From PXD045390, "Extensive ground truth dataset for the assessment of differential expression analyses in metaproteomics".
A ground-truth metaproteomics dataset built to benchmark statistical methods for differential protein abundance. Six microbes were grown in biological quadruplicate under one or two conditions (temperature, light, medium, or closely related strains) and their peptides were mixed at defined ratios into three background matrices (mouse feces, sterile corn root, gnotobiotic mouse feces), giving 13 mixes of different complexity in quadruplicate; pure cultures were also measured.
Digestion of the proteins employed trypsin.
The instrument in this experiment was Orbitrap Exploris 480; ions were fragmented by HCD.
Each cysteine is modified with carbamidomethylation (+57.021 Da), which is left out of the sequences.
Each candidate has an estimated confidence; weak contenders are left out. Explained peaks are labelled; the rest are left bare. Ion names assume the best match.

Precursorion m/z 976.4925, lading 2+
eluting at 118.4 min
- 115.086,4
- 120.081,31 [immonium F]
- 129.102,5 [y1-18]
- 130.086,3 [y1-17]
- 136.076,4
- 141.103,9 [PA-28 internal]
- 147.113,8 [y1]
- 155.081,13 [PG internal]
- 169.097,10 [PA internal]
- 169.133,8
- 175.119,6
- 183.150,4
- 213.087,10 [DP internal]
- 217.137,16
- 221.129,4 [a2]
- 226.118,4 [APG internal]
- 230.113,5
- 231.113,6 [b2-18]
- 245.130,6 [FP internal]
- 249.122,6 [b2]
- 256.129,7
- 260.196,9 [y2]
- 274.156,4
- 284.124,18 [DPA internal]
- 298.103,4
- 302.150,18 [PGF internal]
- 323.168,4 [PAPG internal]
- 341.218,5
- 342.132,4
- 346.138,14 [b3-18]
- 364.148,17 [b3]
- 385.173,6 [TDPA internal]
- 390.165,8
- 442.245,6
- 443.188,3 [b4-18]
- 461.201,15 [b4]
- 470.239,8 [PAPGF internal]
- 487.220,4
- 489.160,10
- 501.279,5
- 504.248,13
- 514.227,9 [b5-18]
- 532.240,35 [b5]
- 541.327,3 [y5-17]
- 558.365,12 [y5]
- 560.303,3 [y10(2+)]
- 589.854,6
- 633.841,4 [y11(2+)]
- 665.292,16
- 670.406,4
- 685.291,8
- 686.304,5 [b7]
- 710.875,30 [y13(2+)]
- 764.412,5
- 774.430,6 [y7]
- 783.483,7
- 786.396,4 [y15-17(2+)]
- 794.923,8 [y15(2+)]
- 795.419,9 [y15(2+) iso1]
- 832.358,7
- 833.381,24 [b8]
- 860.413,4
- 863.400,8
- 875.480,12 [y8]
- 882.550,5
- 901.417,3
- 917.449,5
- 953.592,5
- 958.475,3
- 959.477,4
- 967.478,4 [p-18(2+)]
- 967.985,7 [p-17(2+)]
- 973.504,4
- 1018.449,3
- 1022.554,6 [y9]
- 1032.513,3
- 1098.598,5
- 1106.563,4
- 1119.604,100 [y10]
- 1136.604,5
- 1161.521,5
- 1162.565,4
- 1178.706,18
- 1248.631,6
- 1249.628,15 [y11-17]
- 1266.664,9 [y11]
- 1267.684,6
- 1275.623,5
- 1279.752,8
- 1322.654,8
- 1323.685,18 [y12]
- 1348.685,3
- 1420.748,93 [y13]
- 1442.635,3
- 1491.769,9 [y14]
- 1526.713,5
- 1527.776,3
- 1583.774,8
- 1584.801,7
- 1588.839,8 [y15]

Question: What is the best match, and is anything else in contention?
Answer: FTDPAPGFPFTTDQGILK
Match confidence: 99%